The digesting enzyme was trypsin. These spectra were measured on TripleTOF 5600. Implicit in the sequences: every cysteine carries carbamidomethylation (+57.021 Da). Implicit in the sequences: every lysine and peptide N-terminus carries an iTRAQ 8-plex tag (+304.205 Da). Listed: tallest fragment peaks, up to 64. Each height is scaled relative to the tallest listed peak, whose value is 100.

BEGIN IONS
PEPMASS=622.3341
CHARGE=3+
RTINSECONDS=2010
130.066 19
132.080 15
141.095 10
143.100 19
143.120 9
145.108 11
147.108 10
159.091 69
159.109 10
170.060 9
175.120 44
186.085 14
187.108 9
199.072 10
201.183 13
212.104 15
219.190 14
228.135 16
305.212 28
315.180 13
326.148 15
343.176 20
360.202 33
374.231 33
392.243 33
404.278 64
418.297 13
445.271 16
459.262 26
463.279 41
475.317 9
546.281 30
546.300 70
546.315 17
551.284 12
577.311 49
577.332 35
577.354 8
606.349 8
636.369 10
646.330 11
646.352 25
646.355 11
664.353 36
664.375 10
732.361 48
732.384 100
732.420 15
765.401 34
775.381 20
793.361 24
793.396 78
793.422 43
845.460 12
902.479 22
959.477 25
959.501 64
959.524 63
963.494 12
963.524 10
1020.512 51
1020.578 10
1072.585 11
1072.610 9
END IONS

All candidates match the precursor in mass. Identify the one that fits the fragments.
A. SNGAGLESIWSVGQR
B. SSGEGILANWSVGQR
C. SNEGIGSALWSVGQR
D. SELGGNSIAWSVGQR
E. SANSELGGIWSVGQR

E fits best. b and y ions matched in the spectrum: 8 for A, 6 for B, 8 for C, 6 for D and 16 for E.

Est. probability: 0.99
Assignments: {"159.091": "imm(W)", "175.120": "y1+", "186.085": "internal AN", "187.108": "internal SV", "228.135": "internal LGG", "305.212": "tag ion", "343.176": "y3-NH3+", "360.202": "y3+", "392.243": "b1+", "445.271": "b2-H2O+", "459.262": "y4+", "463.279": "b2+", "546.300": "y5+", "577.332": "b3+", "646.352": "b4-H2O+", "664.353": "b4+", "732.384": "y6+", "765.401": "a5+", "775.381": "b5-H2O+", "793.396": "b5+", "845.460": "y7+", "902.479": "y8+", "959.501": "y9+", "963.494": "b7+", "1020.512": "b8+", "1072.585": "y10+"}